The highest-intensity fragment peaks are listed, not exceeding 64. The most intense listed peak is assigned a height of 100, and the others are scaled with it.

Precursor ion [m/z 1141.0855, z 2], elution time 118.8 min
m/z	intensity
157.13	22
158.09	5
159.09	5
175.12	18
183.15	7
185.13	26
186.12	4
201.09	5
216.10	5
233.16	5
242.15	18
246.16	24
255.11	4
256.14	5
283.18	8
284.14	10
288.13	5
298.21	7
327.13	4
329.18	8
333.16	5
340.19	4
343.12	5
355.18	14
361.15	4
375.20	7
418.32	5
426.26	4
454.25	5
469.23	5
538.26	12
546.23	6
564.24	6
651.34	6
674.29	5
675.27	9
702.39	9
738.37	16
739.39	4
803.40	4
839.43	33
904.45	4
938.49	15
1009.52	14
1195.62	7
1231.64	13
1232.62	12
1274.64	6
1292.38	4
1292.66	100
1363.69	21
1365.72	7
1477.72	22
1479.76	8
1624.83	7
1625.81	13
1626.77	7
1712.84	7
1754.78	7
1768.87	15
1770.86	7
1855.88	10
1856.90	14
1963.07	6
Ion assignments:
157.13 → a2
158.09 → y1-NH3
159.09 → immonium W
175.12 → y1
185.13 → b2
201.09 → int(EA)
216.10 → int(QS)
242.15 → int(LQ)
246.16 → y2
256.14 → int(PW-CO)
284.14 → int(PW)
298.21 → b3
329.18 → int(LQS)
333.16 → int(FNA)
355.18 → int(APW)
375.20 → y3
426.26 → b4
454.25 → int(PWAV)
538.26 → y4
651.34 → y5
738.37 → y6
839.43 → y7
938.49 → y8
1009.52 → y9
1195.62 → y10
1274.64 → y11-H2O
1292.66 → y11
1363.69 → y12
1477.72 → y13
1624.83 → y14
1768.87 → y16
1855.88 → y17
Matches:
#1 AILQSGSFNAPWAVTSLYEAR | firm
Calculated monoisotopic mass: 2280.1539 Da
Matched intensity: 69%
Bonds covered: 18 of 20
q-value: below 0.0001
Residues the ladder does not order: A1-I2, G6-S7

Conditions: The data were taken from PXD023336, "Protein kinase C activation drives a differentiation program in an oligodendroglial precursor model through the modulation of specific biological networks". The sample is from Homo sapiens. Conditions of this sample: strain: MO3.13 oligodendroglial cell line; material: cells; treatment: untreated control; medium: DMEM high glucose with 10% FBS. The protease here was trypsin. Mass spectrometer Q Exactive, fragmentation HCD.